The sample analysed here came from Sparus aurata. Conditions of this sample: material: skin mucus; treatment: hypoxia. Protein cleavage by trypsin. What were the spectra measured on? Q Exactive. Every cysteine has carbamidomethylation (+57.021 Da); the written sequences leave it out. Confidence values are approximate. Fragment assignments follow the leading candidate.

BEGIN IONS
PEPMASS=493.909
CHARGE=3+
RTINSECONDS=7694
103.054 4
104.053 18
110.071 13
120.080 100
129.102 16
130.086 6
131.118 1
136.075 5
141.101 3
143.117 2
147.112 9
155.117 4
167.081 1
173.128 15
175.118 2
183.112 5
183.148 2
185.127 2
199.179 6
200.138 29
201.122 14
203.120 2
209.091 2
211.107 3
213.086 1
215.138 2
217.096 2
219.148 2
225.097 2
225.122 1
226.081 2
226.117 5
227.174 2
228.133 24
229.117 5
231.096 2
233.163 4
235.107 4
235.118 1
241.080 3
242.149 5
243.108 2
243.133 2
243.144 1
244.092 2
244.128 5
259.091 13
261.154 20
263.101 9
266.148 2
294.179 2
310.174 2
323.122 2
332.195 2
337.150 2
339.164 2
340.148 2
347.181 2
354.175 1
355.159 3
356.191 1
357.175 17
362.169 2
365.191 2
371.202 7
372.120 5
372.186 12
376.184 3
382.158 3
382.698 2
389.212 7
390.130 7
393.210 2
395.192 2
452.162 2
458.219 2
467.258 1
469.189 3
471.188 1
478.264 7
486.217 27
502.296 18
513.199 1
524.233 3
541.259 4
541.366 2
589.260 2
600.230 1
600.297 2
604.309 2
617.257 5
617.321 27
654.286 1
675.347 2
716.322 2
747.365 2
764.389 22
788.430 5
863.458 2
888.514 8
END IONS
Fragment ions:
y1 +K	147.112
y2 +N	261.154
y3 +Q	389.212
y4 +L	502.296
y5 +D	617.321
y6 +F	764.389
y6^2	382.698
y7 +V	863.458
b2 +NI	228.133
b3 +E	357.175
b4 +E	486.217
b5 +M	617.257
b6 +V	716.322
y1-H2O	129.102
y1-NH3	130.086
y2-H2O	243.144
y2-NH3	244.128
y3-H2O	371.202
y3-NH3	372.186
y5-NH3	600.297
y6-NH3	747.365
b2-NH3	211.107
b3-H2O	339.164
b3-NH3	340.148
b4-NH3	469.189
b5-NH3	600.230
a2	200.138
a4	458.219
a5	589.260
int. DL-CO	201.122
int. IE-CO	215.138
int. IE-H2O	225.122
int. DL	229.117
int. EE-CO	231.096
int. FD-CO	235.107
int. EE-H2O	241.080
int. LQ	242.149
int. QN	243.108
int. IE	243.133
int. EE	259.091
int. FD	263.101
int. LQN	356.191
int. VFD	362.169
int. EEM-H2O	372.120
int. FDL	376.184
int. EEM	390.130
immonium M	104.053
immonium F	120.080
Candidate sequences:
* NIEEMVFDLQNK | very strong, 99%
Calculated monoisotopic mass: 1478.7075 Da
Bond coverage: 10 of 11
Organism: Sparus aurata
Precursor neutral mass: 1478.705 Da